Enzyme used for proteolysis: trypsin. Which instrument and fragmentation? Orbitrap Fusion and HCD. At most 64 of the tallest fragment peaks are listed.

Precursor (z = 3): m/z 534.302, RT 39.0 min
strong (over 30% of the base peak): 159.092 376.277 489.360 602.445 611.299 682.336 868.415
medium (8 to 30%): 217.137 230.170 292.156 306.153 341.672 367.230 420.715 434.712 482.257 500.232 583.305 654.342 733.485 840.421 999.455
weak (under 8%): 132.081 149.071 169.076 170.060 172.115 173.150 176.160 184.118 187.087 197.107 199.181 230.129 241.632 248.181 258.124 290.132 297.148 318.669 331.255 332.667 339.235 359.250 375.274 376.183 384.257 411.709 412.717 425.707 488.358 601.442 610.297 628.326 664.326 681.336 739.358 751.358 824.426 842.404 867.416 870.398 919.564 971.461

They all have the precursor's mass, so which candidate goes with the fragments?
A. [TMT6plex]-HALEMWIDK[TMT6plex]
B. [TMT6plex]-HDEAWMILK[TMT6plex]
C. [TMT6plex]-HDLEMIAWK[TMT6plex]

Chosen: B ([TMT6plex]-HDEAWMILK[TMT6plex]). b and y ions matched: 3 for A, 17 for B and 5 for C.

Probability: 99%
What each peak is:
immonium W 159.092
b1^2 184.118
internal AW-CO 230.129
tag ion 230.170
b2^2 241.632
internal AW 258.124
b3-H2O^2 297.148
b3^2 306.153
b4-H2O^2 332.667
a1 339.235
b4^2 341.672
y1-NH3 359.250
b1 367.230
y1 376.277
b5-H2O^2 425.707
b5^2 434.712
b2 482.257
y2 489.360
b6^2 500.232
a3 583.305
y3 602.445
b3 611.299
a4 654.342
b4-H2O 664.326
b4 682.336
y4 733.485
a5 840.421
b5 868.415
y5 919.564
a6 971.461
b6 999.455